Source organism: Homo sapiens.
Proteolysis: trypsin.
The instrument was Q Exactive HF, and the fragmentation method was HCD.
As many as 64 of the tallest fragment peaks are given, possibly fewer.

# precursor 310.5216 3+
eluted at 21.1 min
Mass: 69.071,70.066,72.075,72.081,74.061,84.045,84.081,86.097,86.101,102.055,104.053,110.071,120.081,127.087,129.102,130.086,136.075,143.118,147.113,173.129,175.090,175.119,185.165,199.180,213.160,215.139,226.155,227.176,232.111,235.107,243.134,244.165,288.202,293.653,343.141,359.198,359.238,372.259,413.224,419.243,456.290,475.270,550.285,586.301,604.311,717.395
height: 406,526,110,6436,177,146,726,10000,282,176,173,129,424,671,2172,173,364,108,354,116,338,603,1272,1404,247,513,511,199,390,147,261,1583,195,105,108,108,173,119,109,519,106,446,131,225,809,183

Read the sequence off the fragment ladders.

For the precursor at m/z 310.5216 in charge state 3+, the neutral mass is 928.543 Da.

The y series is read from the C-terminus and starts from water plus a proton (19.018):
y1 147.113: +128.095 = K
y2 244.165: +97.052 = P
y3 372.259: +128.094 = K
y4 475.270: +103.011 = C
y5 604.311: +129.041 = E
y6 717.395: +113.084 = L/I
Gap between the last y ion and the whole peptide (MH+): 212.16 = a mass that would fit L/I + V

These steps get as far as [212.16 Da]LECKPK, leaving the gaps open. Each L may be isoleucine.

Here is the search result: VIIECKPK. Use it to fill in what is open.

212.16 = VI (calculated 212.152)
Whole peptide: calculated 928.542 Da, measured 928.543.

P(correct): 0.99
Peak identities: [(86.10, "immonium L/I"), (72.08, "immonium V"), (129.10, "y(1)-H2O"), (244.17, "y(2)"), (199.18, "int II-CO"), (185.17, "a(2)"), (604.31, "y(5)"), (84.08, "immonium K-NH3"), (70.07, "immonium P"), (215.14, "int IE-CO"), (226.16, "y(2)-H2O"), (475.27, "y(4)"), (232.11, "int CK"), (147.11, "y(1)"), (243.13, "int IE"), (213.16, "b(2)"), (586.30, "y(5)-H2O"), (227.18, "int II"), (717.40, "y(6)"), (74.06, "y(1)++"), (102.06, "immonium E"), (130.09, "y(1)-NH3"), (84.05, "immonium E-H2O"), (372.26, "y(3)"), (359.20, "y(6)++"), (293.65, "y(5)-H2O++")]